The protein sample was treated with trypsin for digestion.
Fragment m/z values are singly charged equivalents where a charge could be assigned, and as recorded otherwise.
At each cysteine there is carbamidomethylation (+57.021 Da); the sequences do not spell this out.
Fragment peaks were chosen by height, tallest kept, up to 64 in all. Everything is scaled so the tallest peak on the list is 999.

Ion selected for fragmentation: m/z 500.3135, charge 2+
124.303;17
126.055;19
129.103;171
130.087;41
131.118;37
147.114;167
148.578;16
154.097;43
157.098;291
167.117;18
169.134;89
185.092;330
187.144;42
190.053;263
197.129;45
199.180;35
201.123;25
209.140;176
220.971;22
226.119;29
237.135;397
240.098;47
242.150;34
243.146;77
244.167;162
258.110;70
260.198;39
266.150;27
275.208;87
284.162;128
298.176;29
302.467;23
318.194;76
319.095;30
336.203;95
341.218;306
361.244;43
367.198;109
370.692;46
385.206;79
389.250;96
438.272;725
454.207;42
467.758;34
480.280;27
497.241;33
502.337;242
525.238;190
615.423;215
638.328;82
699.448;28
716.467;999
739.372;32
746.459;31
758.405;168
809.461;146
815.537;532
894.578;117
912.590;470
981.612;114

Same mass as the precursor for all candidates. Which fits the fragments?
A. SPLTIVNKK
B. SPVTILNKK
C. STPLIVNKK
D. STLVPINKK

It's B: SPVTILNKK. Matched b and y fragment ions: 7 for A, 11 for B, 4 for C and 5 for D.

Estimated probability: 99%
Fragment matches: 147.114 y1 | 275.208 y2 | 389.250 y3 | 502.337 y4 | 615.423 y5 | 716.467 y6 | 815.537 y7 | 912.590 y8 | 185.092 b2 | 284.162 b3 | 385.206 b4 | 129.103 y1-H2O | 130.087 y1-NH3 | 699.448 y6-NH3 | 894.578 y8-H2O | 266.150 b3-H2O | 367.198 b4-H2O | 480.280 b5-H2O | 157.098 a2 | 169.134 int. PV-CO | 197.129 int. PV | 201.123 int. VT | 243.146 int. NK | 298.176 int. PVT | 341.218 int. ILN